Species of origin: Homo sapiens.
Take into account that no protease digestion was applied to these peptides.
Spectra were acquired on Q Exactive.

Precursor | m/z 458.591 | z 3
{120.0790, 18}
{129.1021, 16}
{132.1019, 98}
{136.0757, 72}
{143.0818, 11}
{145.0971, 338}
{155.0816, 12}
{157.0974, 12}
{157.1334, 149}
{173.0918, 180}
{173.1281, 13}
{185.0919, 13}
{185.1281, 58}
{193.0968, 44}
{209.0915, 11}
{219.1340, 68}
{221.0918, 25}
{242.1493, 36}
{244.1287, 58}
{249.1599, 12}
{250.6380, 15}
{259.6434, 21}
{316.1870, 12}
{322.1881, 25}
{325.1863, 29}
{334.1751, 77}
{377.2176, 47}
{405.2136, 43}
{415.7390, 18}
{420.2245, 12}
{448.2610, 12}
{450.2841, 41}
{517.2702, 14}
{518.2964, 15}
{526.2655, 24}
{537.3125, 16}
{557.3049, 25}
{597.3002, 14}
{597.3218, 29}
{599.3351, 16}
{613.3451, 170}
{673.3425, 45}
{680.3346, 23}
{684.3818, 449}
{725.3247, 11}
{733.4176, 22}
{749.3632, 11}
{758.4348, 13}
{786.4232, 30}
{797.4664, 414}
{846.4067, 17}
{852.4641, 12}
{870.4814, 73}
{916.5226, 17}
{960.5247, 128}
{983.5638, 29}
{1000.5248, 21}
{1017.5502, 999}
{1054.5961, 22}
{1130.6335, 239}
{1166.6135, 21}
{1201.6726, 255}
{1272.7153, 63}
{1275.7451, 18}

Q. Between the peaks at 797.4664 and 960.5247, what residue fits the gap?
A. The residue matching the gap of 163.0583 is tyrosine (Y), residue mass 163.0633.

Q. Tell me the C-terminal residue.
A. F = phenylalanine.

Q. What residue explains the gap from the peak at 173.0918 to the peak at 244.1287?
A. A residue mass of 71.0371, that of alanine (A), matches the observed gap of 71.0369.

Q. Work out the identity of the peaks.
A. 1017.5502 (y8); 684.3818 (y5); 797.4664 (y6); 145.0971 (a2); 1201.6726 (y10); 1130.6335 (y9); 173.0918 (b2); 613.3451 (y4); 157.1334 (internal AI-CO); 960.5247 (y7); 334.1751 (internal IGY); 136.0757 (imm. Y); 1272.7153 (y11); 244.1287 (b3); 185.1281 (internal AI); 193.0968 (internal GY-CO); 405.2136 (internal AIGY); 450.2841 (y3); 242.1493 (internal AIG); 557.3049 (y9-NH3++); 322.1881 (y2); 221.0918 (internal GY); 1000.5248 (y8-NH3); 120.0790 (imm. F); 155.0816 (b2-H2O); 143.0818 (internal AA)

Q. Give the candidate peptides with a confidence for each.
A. TAAIGYLAYKRF
Assignment confidence: very strong, 99%